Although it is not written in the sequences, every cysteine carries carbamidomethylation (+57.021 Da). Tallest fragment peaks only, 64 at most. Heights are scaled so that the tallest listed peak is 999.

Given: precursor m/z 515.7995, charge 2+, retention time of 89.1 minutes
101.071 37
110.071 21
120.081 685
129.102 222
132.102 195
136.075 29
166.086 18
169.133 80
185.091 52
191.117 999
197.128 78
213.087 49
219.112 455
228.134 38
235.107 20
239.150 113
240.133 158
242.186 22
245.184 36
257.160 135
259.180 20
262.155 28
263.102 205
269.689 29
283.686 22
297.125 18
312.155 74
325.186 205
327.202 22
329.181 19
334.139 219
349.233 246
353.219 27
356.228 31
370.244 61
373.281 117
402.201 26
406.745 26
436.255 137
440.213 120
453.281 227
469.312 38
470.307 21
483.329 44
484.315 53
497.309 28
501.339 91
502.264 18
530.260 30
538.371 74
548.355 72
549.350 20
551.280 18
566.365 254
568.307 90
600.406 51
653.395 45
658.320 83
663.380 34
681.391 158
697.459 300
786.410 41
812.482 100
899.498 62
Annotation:
| m/z | ion |
|---|---|
| 132.10 | y1 |
| 245.18 | y2 |
| 373.28 | y3 |
| 501.34 | y4 |
| 600.41 | y5 |
| 697.46 | y6 |
| 349.23 | y6++ |
| 812.48 | y7 |
| 406.75 | y7++ |
| 219.11 | b2 |
| 334.14 | b3 |
| 530.26 | b5 |
| 658.32 | b6 |
| 786.41 | b7 |
| 899.50 | b8 |
| 483.33 | y4-H2O |
| 484.32 | y4-NH3 |
| 191.12 | a2 |
| 502.26 | a5 |
| 169.13 | PV-CO internal |
| 185.09 | DP-CO internal |
| 197.13 | PV internal |
| 213.09 | DP internal |
| 228.13 | VQ internal |
| 235.11 | FD-CO internal |
| 242.19 | KI internal |
| 257.16 | QK internal |
| 263.10 | FD internal |
| 312.16 | DPV internal |
| 325.19 | PVQ internal |
| 356.23 | VQK internal |
| 370.24 | QKI internal |
| 440.21 | DPVQ internal |
| 453.28 | PVQK internal |
| 469.31 | VQKI internal |
| 566.37 | PVQKI internal |
| 101.07 | immonium Q |
| 120.08 | immonium F |
Proposed sequence: AFDPVQKIL
Match probability: 99%
Elemental formula: C49H79N11O13
Calculated monoisotopic mass: 1029.5859 Da
Mass error: -1.4 ppm
Backbone bonds with an ion: 7 of 8
Residues whose order the peaks leave open: A1-F2

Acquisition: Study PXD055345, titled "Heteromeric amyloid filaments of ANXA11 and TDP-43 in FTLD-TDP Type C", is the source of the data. Source organism: Homo sapiens. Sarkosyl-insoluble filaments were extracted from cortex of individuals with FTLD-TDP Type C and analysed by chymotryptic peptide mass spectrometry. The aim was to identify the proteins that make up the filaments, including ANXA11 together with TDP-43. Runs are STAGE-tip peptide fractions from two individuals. The sample: material: prefrontal cortex, sarkosyl-insoluble filament extract; clinical group: FTLD-TDP type C; extract: sarkosyl-insoluble, chymotrypsin digest; fraction: 4. Digestion enzyme: chymotrypsin. Instrument used: Q Exactive Plus. Fragmentation used: HCD.